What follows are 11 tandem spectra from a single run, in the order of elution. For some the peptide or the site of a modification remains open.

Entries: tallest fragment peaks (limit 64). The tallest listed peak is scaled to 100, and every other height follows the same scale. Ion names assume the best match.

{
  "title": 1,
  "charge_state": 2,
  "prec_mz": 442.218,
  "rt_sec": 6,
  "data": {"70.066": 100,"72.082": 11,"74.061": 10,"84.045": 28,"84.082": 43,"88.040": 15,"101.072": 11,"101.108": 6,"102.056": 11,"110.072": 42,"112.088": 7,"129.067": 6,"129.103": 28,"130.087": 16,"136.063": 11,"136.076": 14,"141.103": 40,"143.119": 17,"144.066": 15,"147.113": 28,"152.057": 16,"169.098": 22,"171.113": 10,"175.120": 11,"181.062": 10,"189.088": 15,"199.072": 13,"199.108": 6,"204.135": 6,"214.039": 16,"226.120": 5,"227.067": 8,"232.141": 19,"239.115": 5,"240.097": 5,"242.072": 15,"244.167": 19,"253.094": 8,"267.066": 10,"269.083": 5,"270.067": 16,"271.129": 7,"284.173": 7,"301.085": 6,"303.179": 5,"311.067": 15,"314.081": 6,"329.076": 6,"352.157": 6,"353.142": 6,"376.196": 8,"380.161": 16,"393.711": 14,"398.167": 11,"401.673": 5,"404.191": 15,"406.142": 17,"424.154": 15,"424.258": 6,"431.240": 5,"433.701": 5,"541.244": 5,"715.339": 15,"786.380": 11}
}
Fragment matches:
147.113,y1 +K
284.173,y2 +H
715.339,y7
786.380,y8 +A
169.098,b2 +PA
226.120,b3 +G
129.103,y1-H2O
130.087,y1-NH3
141.103,a2
433.701,precursor-NH3^2
70.066,immonium P
74.061,immonium T
84.082,immonium K-NH3
88.040,immonium D
101.108,immonium K
110.072,immonium H
Putative IDs:
1. PAGADSTHK (confidence 70%)

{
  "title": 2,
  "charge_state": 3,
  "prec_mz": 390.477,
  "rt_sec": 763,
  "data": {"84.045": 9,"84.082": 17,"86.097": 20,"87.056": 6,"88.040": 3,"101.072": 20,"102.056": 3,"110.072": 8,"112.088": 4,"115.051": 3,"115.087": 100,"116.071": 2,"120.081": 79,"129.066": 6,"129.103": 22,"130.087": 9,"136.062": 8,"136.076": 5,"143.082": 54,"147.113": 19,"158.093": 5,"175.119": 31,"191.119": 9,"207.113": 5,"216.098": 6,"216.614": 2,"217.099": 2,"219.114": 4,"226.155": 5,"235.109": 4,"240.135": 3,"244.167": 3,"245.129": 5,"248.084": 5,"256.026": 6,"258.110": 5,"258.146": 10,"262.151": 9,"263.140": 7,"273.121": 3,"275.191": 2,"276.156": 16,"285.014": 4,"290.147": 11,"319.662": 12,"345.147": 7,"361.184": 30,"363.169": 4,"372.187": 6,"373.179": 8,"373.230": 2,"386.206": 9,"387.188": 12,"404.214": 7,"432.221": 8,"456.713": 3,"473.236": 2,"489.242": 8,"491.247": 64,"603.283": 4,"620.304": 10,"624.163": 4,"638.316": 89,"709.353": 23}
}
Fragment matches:
175.119,y1 +R
290.147,y2 +D
361.184,y3 +A
432.221,y4 +A
216.614,y4^2
489.242,y5 +G
603.283,y7 +GG
115.051,b2 +GG
624.163,b7
158.093,y1-NH3
273.121,y2-NH3
87.056,a2
86.097,immonium L/I
88.040,immonium D
112.088,immonium R-NH3
Putative IDs:
1. GGNIGDGGGAADR with an iron(III) ion in place of three protons (+52.911 Da) (unlocalised) (confidence 90%)

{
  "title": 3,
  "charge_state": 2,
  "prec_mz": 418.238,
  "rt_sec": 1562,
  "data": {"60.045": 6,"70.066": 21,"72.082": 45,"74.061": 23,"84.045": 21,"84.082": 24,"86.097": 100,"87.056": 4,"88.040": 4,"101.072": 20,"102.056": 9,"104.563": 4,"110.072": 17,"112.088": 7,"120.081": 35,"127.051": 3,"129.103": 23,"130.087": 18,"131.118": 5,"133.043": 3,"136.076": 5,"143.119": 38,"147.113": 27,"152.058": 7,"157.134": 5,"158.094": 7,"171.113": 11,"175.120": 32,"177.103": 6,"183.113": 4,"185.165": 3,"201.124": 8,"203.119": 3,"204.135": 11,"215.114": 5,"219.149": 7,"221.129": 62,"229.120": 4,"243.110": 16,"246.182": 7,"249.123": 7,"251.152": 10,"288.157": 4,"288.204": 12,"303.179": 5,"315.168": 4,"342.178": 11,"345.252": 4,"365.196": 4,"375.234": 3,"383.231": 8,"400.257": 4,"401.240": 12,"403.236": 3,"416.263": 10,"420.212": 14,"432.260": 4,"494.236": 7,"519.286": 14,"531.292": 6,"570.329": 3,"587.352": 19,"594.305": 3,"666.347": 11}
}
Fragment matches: no assignments
Putative IDs: unidentified

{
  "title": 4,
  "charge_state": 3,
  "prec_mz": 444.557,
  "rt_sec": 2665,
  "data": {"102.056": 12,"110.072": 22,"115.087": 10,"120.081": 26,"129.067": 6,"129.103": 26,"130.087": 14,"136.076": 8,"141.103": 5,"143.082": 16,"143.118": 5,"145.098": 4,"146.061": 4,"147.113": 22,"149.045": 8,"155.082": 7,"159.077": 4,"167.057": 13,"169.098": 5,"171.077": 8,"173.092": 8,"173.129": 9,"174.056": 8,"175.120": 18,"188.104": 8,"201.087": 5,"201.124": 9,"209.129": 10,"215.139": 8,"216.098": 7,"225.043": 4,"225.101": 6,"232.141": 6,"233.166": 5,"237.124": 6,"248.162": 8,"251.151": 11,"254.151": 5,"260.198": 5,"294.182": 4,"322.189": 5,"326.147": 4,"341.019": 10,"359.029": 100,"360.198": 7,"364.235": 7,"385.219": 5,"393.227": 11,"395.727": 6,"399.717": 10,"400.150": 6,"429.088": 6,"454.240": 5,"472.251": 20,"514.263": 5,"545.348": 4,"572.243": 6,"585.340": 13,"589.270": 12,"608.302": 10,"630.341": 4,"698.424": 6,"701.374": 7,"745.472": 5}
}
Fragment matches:
147.113,y1 +K
248.162,y2 +T
385.219,y3 +H
472.251,y4 +S
585.340,y5 +L
698.424,y6 +L
216.098,b2 +NT
129.103,y1-H2O
130.087,y1-NH3
454.240,y4-H2O
514.263,y8-H2O^2
188.104,a2
326.147,int SHT
102.056,immonium E
110.072,immonium H
Putative IDs:
1. NTAEW(diox)LLSHTK (confidence 85%)

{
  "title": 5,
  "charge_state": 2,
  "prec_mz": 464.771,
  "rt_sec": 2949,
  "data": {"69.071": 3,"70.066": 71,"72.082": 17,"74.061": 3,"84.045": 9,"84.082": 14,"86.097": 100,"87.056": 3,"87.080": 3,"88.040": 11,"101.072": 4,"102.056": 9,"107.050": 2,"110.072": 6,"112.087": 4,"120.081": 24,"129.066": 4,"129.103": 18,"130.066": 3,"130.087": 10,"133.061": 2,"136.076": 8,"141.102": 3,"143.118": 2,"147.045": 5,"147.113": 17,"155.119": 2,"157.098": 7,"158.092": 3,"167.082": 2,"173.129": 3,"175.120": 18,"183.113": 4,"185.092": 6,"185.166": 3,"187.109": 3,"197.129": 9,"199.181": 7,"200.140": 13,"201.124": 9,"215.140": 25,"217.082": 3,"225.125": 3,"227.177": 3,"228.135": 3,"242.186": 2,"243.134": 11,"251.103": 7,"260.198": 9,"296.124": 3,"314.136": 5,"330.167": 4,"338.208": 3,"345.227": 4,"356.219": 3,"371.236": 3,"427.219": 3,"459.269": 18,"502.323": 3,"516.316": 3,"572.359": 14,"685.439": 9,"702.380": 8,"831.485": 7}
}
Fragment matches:
147.113,y1 +K
260.198,y2 +I
502.323,y4 +LE
831.485,y7 +SEI
185.092,b2 +PS
314.136,b3 +E
427.219,b4 +I
129.103,y1-H2O
130.087,y1-NH3
242.186,y2-H2O
167.082,b2-H2O
296.124,b3-H2O
157.098,a2
199.181,int IL-CO
215.140,int EI-CO
217.082,int SE
225.125,int EI-H2O
227.177,int IL
243.134,int EI
330.167,int SEI
338.208,int EIL-H2O
356.219,int EIL
70.066,immonium P
84.045,immonium E-H2O
84.082,immonium K-NH3
86.097,immonium L/I
102.056,immonium E
Putative IDs:
1. PSEILEIK (confidence 85%)

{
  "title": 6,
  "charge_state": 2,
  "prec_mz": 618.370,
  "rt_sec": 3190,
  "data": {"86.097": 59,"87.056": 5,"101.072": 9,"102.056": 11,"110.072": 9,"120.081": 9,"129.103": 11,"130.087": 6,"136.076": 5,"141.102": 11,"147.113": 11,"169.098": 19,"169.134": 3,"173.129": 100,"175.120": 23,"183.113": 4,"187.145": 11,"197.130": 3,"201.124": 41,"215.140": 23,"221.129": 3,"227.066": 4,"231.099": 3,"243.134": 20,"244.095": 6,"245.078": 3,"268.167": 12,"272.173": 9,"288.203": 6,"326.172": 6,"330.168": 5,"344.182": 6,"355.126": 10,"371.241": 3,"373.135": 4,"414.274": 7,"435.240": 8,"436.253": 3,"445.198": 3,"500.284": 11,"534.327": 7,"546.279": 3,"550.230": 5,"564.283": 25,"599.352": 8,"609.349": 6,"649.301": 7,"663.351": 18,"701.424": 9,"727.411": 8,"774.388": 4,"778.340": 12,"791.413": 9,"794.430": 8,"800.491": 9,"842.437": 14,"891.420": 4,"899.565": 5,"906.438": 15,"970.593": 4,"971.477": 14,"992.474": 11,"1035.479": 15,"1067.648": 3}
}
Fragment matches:
147.113,y1 +K
414.274,y4 +PAV
701.424,y7 +SVT
800.491,y8 +V
899.565,y9 +V
970.593,y10 +A
1067.648,y11 +P
534.327,y11^2
169.098,b2 +PA
436.253,b5 +PAV
129.103,y1-H2O
130.087,y1-NH3
141.102,a2
Putative IDs:
1. PAPAVVSVTPAVK (confidence 90%)

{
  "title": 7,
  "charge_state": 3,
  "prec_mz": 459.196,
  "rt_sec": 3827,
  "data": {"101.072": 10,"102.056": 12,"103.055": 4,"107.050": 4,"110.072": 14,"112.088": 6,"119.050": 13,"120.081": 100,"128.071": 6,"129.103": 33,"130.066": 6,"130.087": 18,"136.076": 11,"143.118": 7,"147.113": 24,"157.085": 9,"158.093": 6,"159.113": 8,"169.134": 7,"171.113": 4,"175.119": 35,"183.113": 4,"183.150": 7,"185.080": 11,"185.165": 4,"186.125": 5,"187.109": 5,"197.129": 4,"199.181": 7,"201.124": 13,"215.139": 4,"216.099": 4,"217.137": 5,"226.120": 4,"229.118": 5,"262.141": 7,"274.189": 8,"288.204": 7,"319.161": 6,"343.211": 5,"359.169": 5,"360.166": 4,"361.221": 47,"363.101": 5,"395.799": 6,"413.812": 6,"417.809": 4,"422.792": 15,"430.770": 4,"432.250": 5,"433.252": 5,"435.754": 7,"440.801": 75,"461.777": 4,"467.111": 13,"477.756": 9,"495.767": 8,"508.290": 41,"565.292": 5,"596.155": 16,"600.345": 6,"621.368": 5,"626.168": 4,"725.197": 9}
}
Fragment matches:
175.119,y1 +R
274.189,y2 +V
361.221,y3 +S
508.290,y4 +F
621.368,y5 +L
216.099,b2 +SQ
626.168,b5 +VE(fe)E
158.093,y1-NH3
343.211,y3-H2O
101.072,immonium Q
102.056,immonium E
112.088,immonium R-NH3
120.081,immonium F
Putative IDs:
1. SQVEEELFSVR with an iron(III) ion in place of three protons (+52.911 Da); the site is not settled (confidence 90%)

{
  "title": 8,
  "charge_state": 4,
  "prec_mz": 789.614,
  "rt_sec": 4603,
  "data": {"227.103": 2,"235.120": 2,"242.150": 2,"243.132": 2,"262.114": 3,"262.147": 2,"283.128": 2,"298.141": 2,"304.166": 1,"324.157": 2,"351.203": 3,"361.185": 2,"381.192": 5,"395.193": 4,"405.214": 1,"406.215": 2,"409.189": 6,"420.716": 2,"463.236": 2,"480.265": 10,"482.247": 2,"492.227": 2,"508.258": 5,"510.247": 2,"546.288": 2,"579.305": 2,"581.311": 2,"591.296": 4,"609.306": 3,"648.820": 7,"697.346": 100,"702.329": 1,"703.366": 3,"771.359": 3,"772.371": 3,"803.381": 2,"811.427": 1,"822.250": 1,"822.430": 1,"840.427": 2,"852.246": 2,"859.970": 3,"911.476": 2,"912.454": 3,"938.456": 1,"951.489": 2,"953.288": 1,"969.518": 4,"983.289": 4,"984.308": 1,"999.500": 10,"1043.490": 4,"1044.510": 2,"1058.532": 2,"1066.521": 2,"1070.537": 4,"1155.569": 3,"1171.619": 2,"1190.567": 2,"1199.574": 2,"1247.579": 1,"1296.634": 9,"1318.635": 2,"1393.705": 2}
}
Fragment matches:
703.366,y6
840.427,y7 +H
420.716,y7^2
911.476,y8 +A
1058.532,y9 +F
1171.619,y10 +L
859.970,y15^2
242.150,b2 +LQ
983.289,b8
Putative IDs:
1. LQESPEDMPAGQTPHTVILFAHNDLVDK with an iron(III) ion in place of three protons (+52.911 Da) (unlocalised) (confidence 40%)

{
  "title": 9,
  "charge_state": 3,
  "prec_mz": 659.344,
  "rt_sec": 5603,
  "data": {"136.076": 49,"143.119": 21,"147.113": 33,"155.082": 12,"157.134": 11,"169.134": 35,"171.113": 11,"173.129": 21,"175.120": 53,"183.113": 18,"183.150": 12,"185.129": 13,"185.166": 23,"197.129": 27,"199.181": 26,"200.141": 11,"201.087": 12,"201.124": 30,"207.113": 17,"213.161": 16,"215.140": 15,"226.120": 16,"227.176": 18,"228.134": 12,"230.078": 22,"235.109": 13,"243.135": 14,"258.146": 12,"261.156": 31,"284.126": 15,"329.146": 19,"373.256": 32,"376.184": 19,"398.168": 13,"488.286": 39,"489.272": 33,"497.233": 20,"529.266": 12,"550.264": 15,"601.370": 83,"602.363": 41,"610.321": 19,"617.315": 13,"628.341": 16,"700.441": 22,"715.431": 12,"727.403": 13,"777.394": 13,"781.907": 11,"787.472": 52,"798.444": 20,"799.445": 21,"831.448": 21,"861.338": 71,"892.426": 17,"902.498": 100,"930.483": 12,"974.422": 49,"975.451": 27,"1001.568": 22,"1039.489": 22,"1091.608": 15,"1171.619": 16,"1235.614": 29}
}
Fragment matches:
147.113,y1 +K
550.264,y4 +M(ox)QQ
777.394,y6 +NL
892.426,y7 +D
1039.489,y8 +F
1235.614,y10 +PV
781.907,y13^2 +N(deam)VL
201.124,b2 +IS
529.266,b5 +VNN(deam)
628.341,b6 +V
258.146,y2-NH3
1171.619,y10-CH4SO
183.113,b2-H2O
610.321,b6-H2O
173.129,a2
Putative IDs:
1. ISVNN(deam)VLPVFDNLM(ox)QQK (confidence 70%)
2. ISVN(deam)NVLPVFDNLM(ox)QQK (confidence 25%)

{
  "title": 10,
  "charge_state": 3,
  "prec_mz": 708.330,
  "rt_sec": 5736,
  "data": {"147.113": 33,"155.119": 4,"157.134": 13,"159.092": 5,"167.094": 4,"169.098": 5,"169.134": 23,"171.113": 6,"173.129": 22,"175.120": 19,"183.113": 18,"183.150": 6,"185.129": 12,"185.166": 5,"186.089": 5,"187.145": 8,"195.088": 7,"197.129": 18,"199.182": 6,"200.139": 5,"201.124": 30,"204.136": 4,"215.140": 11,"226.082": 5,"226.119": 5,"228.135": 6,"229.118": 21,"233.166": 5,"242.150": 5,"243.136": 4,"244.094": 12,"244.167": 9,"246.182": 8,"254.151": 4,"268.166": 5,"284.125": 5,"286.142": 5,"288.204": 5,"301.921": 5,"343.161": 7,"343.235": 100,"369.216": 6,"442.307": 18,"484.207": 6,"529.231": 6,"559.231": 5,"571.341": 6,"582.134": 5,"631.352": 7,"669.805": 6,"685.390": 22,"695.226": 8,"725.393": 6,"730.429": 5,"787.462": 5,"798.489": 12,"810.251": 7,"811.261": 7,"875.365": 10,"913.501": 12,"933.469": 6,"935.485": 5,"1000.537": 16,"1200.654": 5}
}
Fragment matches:
147.113,y1 +K
246.182,y2 +V
343.235,y3 +P
442.307,y4 +V
571.341,y5 +E
685.390,y6 +N
913.501,y8 +DL
1000.537,y9 +S
1200.654,y11 +SL
229.118,b2 +LD
286.142,b3 +G
582.134,b5 +NE(fe)
695.226,b6 +L
810.251,b7 +D
201.124,a2
169.134,int VP-CO
197.129,int VP
200.139,int LN-CO
226.082,int NE-H2O
228.135,int LN
244.094,int NE
343.161,int DLN
811.261,b7 iso1
Putative IDs:
1. LDGNELDLSLSDLNEVPVK with an iron(III) ion in place of three protons (+52.911 Da); the site is not settled (confidence 90%)

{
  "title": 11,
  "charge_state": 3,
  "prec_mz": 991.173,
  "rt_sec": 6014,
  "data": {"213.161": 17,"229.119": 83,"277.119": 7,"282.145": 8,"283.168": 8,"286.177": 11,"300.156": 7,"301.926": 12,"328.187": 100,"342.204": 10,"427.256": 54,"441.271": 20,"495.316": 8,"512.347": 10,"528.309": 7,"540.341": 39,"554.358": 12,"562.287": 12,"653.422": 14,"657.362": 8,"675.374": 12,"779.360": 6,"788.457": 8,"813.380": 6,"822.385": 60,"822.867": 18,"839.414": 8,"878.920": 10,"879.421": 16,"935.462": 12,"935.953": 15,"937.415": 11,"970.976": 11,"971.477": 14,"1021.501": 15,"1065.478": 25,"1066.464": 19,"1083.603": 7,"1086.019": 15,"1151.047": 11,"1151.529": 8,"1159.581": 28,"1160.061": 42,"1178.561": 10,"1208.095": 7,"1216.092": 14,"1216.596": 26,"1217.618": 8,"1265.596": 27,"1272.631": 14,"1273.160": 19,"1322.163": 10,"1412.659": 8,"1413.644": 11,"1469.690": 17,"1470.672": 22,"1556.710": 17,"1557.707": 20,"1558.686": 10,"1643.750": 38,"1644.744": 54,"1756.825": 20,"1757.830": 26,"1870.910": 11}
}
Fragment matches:
822.385,y7
937.415,y8 +D
1066.464,y9 +E
1413.644,y12 +FSL
1470.672,y13 +G
1557.707,y14 +S
779.360,y14^2
1644.744,y15 +S
822.867,y15^2
1757.830,y16 +L
879.421,y16^2
1870.910,y17 +L
935.953,y17^2
971.477,y18^2 +A
1160.061,y21^2 +FET
1216.596,y22^2 +L
1273.160,y23^2 +L
229.119,b2 +DL
328.187,b3 +V
427.256,b4 +V
540.341,b5 +L
653.422,b6 +L
1151.047,y21-H2O^2
1151.529,y21-NH3^2
1208.095,y22-NH3^2
1083.603,b10-H2O
512.347,a5
213.161,int LV
277.119,int FE
286.177,int TAL
Putative IDs:
1. DLVVLLFETALLSSGFSLEDPQTHSN(-nh3)R (confidence 50%)
2. DLVVLLFETALLSSGFSLEDPQ(-nh3)THSNR (confidence 20%)

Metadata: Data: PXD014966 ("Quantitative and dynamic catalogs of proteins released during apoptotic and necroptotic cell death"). Sample origin: Homo sapiens. Recorded for this sample: time: 1 h; method: label-free. Digestion protease: trypsin. Which fragmentation method? HCD.